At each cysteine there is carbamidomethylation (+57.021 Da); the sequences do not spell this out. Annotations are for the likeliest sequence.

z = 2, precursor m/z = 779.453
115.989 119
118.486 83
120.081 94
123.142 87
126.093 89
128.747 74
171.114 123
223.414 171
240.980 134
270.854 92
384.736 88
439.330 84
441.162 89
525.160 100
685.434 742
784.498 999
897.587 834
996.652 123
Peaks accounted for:
y6 685.434
y7 +V 784.498
y8 +I 897.587
y9 +V 996.652
b2 +LG 171.114
imm F 120.081
Top candidate: LGEFDVIVGINLLR - fairly high
Modifications: none | Matched intensity: 71% | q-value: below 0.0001 | Residues whose order the peaks leave open: L1-G2, E3-D5, G9-R14

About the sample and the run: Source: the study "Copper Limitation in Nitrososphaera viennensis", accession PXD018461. Biological source: Nitrososphaera viennensis EN76. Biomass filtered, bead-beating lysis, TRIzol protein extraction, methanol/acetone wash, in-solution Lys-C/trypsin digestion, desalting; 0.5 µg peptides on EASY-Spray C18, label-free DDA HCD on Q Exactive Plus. The sample: strain: EN76; material: cells; treatment: copper limitation (TETA chelator); time: 13 days; extract: TRIzol protein extract. Proteins were subjected to digestion with trypsin. The experiment used Q Exactive Plus as its mass spectrometer. The peak lists were processed by MaxQuant, which moves fragments of known charge to their 1+ m/z.